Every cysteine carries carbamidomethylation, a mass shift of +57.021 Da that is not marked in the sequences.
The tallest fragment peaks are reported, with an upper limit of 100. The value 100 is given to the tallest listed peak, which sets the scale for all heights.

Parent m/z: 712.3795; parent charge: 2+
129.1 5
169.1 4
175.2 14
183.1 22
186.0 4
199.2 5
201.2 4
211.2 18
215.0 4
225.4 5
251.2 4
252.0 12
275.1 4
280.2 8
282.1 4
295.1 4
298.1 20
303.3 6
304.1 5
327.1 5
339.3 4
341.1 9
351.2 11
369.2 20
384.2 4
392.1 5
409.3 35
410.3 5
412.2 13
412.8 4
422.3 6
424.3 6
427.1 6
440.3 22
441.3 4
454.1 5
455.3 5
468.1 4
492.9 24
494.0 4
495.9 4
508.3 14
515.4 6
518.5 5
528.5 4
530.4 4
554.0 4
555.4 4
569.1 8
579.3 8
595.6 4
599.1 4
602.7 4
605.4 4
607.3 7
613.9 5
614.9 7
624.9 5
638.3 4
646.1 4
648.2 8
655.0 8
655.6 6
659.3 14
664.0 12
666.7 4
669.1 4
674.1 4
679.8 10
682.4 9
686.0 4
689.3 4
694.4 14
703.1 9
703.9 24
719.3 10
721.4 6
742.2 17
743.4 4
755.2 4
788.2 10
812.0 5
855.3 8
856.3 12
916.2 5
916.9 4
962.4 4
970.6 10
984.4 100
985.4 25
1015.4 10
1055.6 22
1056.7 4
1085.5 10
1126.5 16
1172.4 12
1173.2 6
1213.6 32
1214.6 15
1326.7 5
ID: PLSAAPVEGSPDRK
Confidence: 99%
Other possibilities: none
Modified residues: none; Molecular formula: C61H102N18O21; Mass error: -1.6 ppm; Intensity explained: 47%; Bond coverage: 8 of 13; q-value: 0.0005
Marked peaks: 129.1 (y1-H2O) | 183.1 (a2) | 211.2 (b2) | 280.2 (b3-H2O) | 298.1 (b3) | 303.3 (y2) | 351.2 (b4-H2O) | 369.2 (b4) | 412.2 (a5) | 422.3 (b5-H2O) | 440.3 (b5) | 441.3 (b5 isotope) | 492.9 (y9²⁺) | 515.4 (y4) | 607.3 (y12²⁺) | 655.0 (y13-H2O²⁺) | 659.3 (y6) | 664.0 (y13²⁺) | 984.4 (y9) | 985.4 (y9 isotope) | 1055.6 (y10) | 1056.7 (y10 isotope) | 1126.5 (y11) | 1213.6 (y12) | 1214.6 (y12 isotope) | 1326.7 (y13)

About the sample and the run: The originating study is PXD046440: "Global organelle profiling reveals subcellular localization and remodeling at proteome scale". Organisms in this study: Homo sapiens and Human coronavirus OC43. Recorded for this sample: strain: HEK293; material: cells. Digestion protease: trypsin. Spectra were acquired by HCD fragmentation; the instrument was Orbitrap Fusion Lumos. The fragment scans are low resolution (about ±0.5 m/z).